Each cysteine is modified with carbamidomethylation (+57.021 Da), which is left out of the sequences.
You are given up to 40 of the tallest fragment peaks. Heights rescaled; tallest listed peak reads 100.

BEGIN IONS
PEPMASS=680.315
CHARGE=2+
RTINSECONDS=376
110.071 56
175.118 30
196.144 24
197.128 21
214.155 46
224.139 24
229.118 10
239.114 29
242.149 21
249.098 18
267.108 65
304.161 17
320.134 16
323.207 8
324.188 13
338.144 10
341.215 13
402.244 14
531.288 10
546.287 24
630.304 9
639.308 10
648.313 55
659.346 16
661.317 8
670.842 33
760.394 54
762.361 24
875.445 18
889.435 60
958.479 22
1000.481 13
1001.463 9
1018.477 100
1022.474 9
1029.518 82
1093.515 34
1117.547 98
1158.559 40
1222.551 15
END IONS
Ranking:
1. HEAM[Oxidation]ITDLEER	confident, 99%
Chemical formula: C55H90N16O22S
Bonds covered: 9 of 10
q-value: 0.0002
Order taken from the database: L8-E9
Identified fragments: 110.071 imm. H, 175.118 y1, 239.114 a2, 249.098 b2-18, 267.108 b2, 304.161 y2, 320.134 b3-18, 338.144 b3, 546.287 y4, 648.313 parent-64^2, 661.317 y5, 762.361 y6, 875.445 y7, 958.479 y8-64, 1022.474 y8, 1029.518 y9-64, 1093.515 y9, 1158.559 y10-64, 1222.551 y10

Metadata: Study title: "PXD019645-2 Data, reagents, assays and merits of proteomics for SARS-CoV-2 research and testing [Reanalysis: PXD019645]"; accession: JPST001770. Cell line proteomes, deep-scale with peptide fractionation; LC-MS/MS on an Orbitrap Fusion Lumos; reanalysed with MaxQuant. Protease: trypsin. The experiment used Orbitrap Fusion Lumos as its mass spectrometer.